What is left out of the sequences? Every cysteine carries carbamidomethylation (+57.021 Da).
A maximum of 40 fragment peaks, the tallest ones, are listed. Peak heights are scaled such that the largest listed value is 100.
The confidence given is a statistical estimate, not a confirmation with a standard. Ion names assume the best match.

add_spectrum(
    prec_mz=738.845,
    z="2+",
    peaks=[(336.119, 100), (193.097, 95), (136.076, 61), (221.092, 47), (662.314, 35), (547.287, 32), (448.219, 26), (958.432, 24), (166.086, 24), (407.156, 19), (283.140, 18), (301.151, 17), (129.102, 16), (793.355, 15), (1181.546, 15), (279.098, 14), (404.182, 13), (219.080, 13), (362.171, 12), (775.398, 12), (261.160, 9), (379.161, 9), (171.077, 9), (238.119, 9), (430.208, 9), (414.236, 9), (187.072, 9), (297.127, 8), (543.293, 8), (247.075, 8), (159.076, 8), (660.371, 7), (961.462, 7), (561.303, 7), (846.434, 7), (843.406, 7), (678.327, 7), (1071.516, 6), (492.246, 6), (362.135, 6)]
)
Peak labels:
166.086 y1 +F
297.127 y2 +M
843.406 y7
221.092 b2 +GY
336.119 b3 +D
407.156 b4 +A
193.097 a2
379.161 a4
159.076 internal DA-CO
187.072 internal DA
219.080 internal DM-CO
247.075 internal DM
279.098 internal YD
362.171 internal FVD
136.076 imm. Y
Possible peptides:
1. GYDALNGKFVDMF (0.99)
Chemical formula: C68H97N15O20S
Monoisotopic mass: 1475.6755 Da
Species: Caenorhabditis elegans
Order not fixed by the main ion series: G1-Y2, L5-N6, G7-D11

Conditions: Taxonomy: Caenorhabditis elegans. Sample details: strain: syp-4::ha(ie29); gfp::cosa-1(meIs8); genotype: HA-tagged SYP-4, GFP-tagged COSA-1; material: meiotic nuclei from germline; time: young adult (48 hours after L1); medium: peptone-enriched nematode growth medium with E. coli OP50; treatment: bait: anti-HA antibody (SYP-4::HA); extract: anti-HA immunoprecipitation, in-gel digestion. The peptides result from digestion with chymotrypsin.